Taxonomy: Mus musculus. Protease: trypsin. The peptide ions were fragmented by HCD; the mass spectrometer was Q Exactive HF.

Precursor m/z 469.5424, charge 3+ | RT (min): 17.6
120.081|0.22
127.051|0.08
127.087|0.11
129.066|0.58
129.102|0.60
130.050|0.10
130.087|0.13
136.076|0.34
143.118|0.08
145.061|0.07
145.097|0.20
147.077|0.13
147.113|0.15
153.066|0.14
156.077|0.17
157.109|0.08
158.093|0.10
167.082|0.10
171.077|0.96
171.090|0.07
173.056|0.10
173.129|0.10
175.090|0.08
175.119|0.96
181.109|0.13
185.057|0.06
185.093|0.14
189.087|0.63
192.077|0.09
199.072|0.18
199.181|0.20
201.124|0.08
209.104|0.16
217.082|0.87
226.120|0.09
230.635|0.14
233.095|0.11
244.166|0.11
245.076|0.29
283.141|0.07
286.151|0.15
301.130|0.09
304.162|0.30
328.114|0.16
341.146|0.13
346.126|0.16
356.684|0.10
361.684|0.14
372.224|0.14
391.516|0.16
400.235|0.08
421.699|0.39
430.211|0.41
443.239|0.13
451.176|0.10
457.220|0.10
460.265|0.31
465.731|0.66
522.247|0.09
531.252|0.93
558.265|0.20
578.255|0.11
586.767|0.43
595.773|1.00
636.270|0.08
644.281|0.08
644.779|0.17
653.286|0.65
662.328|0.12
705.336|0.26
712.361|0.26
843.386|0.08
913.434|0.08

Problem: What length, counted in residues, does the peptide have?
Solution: Number of residues: 11.

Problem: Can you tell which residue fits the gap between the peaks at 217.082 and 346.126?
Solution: Spacing 129.044 -> glutamate (E), residue mass 129.043.

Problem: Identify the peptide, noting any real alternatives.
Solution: TDEMAHFDRER
Probability: 0.99
Also possible: none

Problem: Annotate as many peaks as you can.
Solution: imm. F (120.08) | y(1)-H2O (157.11) | y(1)-NH3 (158.09) | y(1) (175.12) | internal-AH-CO (181.11) | a(2) (189.09) | b(2)-H2O (199.07) | internal-AH (209.10) | b(2) (217.08) | y(3)^2 (230.64) | internal-DE (245.08) | y(2)-H2O (286.15) | y(2) (304.16) | b(3)-H2O (328.11) | b(3) (346.13) | y(5)^2 (361.68) | y(6)-NH3^2 (421.70) | y(6)^2 (430.21) | y(3)-NH3 (443.24) | y(7)-NH3^2 (457.22) | y(3) (460.27) | y(7)^2 (465.73) | y(8)-H2O^2 (522.25) | y(8)^2 (531.25) | y(4)-NH3 (558.27) | y(9)-H2O^2 (586.77) | y(9)^2 (595.77) | y(10)-H2O^2 (644.28) | y(10)-NH3^2 (644.78) | y(10)^2 (653.29) | y(5)-NH3 (705.34) | y(7)-NH3 (913.43)

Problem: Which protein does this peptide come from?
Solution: Catalase (Cat, P24270), residues 58 to 68 (not unique: other genes encoding it, 1).

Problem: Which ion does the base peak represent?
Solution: m/z: 595.773 | Ion: y(9)^2 | Description: the last 9 residues (EMAHFDRER), charge 2+

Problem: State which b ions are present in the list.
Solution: b2 and b3.

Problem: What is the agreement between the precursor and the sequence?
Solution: Theoretical m/z 469.5421; mass error +0.6 ppm.